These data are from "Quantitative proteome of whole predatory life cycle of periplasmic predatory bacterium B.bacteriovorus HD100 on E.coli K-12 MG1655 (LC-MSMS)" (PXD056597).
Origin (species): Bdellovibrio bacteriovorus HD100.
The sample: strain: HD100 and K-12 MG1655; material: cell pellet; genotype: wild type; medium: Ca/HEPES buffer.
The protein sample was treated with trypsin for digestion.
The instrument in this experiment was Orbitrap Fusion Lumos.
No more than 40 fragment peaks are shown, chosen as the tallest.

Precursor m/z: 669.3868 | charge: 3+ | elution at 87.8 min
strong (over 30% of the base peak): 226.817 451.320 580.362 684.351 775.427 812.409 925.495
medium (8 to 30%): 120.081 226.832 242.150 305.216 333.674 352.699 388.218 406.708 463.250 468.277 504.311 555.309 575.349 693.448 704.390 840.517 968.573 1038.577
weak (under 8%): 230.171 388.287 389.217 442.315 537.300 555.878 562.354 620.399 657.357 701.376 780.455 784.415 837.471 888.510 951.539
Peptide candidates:
1) (+304.21)-YSEQIIQFLEK(+304.21), probability 99%
Chemical formula: C81[13C]14H150N16[15N]4O26
Monoisotopic mass: 2005.1381 Da
Peak identities:
120.08: F immonium
242.15: internal QI
305.22: intact tag
389.22: internal IQF
451.32: y1
468.28: b1
537.30: b2-H2O
555.31: b2
562.35: y2-H2O
580.36: y2
684.35: b3
693.45: y3
784.42: a4
812.41: b4
840.52: y4
925.50: b5
951.54: y5-NH3
968.57: y5
1038.58: b6